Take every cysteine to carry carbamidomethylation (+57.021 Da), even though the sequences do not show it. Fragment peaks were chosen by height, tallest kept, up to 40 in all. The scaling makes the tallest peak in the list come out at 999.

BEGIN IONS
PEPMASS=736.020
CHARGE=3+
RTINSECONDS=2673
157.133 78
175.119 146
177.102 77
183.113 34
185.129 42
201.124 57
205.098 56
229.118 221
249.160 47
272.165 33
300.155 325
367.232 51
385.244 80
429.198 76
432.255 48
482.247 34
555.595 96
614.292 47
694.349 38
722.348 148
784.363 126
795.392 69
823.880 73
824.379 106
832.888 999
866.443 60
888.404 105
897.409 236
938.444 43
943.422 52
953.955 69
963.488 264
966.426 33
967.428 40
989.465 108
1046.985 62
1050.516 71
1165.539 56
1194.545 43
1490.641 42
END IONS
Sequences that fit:
  LDAIEPPAGDRYADMSTIDR, probability 0.90
Share of listed intensity explained: 69%; Cleavages seen: 9 of 19; Protein: Aldo-keto reductase [NADP+] (FRAAL2956, Q0RLK4); Residues: 284-303; Species: Frankia alni; Precursor neutral mass: 2205.038 Da; Residues whose order the peaks leave open: P7-D10, R11-D14, M15-D19
Assignments: internal-AI-CO (157.13) | y1 (175.12) | internal-AI (185.13) | a2 (201.12) | b2 (229.12) | b3 (300.16) | internal-DAIE (429.20) | y10++ (614.29) | y6 (722.35) | y14++ (784.36) | y15-H2O++ (823.88) | y15-NH3++ (824.38) | y15++ (832.89) | y16-H2O++ (888.40) | y16++ (897.41) | y17++ (953.96) | y18++ (989.47) | y19++ (1046.99)
Probably co-isolated: GFTDSPATFDSVAR (2+, m/z 735.85): b2 (205.10) | y4 (432.26) | y6 (694.35) | y9 (963.49) | y10 (1050.52)

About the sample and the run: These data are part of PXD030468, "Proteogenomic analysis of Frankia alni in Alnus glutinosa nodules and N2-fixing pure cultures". The origin of the sample is Frankia alni. Recorded for this sample: strain: ACN14a. Proteolysis was carried out with trypsin. The instrument used was Q Exactive HF.